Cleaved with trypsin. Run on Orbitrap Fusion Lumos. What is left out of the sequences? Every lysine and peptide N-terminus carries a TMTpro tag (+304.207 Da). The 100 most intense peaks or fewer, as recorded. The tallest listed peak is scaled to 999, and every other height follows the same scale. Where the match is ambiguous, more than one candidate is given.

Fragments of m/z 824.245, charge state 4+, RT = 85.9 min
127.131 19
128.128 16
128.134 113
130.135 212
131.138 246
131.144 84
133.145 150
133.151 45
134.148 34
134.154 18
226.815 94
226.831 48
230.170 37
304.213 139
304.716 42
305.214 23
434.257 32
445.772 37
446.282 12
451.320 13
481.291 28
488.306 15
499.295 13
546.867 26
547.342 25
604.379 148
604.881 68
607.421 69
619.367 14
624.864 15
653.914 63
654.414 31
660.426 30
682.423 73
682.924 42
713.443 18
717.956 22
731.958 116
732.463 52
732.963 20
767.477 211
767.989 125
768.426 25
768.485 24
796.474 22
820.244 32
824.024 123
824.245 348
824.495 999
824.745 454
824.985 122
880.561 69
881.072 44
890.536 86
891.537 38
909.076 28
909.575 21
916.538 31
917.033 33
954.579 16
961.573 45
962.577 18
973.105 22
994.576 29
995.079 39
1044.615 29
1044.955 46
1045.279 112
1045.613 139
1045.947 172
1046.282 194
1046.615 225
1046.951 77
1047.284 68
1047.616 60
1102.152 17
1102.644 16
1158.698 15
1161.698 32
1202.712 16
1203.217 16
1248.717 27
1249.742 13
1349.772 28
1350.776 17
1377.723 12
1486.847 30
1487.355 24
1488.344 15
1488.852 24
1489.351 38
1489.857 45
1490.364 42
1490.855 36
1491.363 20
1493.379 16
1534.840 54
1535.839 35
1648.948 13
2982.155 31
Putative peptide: EIIKDVGVAIIGQTSSLAPADKR
How sure: confident
Modifications: only the fixed ones
Chemical formula: C128[13C]21H256N32[15N]6O43
Share of listed intensity explained: 67%
Backbone bonds with an ion: 17 of 22
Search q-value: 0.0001
Peak labels: [(824.495, "p^4 M+1"), (824.745, "p^4 M+2"), (824.245, "p^4"), (131.138, "tag reporter"), (130.135, "tag reporter"), (767.477, "b9^2"), (133.145, "tag reporter"), (604.379, "b5^2"), (304.213, "y2^2"), (731.958, "b8^2"), (128.134, "tag reporter"), (890.536, "y5"), (131.144, "tag reporter"), (682.423, "b7^2"), (880.561, "b11^2"), (607.421, "y2"), (604.881, "b5^2 M+1"), (653.914, "b6^2"), (1534.840, "y12"), (732.463, "b8^2 M+1"), (961.573, "y6"), (133.151, "tag reporter"), (682.924, "b7^2 M+1"), (304.716, "y2^2 M+1"), (995.079, "y17^2 M+1"), (891.537, "y5 M+1"), (445.772, "y5^2"), (1535.839, "y12 M+1"), (134.148, "tag reporter"), (917.033, "y15^2 M+1"), (434.257, "b1"), (1161.698, "y8"), (916.538, "y15^2"), (654.414, "b6^2 M+1"), (660.426, "b3"), (994.576, "y17^2"), (1349.772, "y10"), (909.076, "b12^2"), (481.291, "y6^2"), (1248.717, "y9"), (546.867, "b4^2"), (547.342, "b2"), (305.214, "cleaved tag"), (973.105, "b13^2"), (909.575, "b12^2 M+1"), (732.963, "b8^2 M+2"), (127.131, "tag reporter"), (134.154, "tag reporter"), (962.577, "y6 M+1"), (1350.776, "y10 M+1"), (1102.152, "b16-NH3^2"), (128.128, "tag reporter"), (1203.217, "b18^2 M+1"), (1202.712, "b18^2"), (624.864, "y9^2")]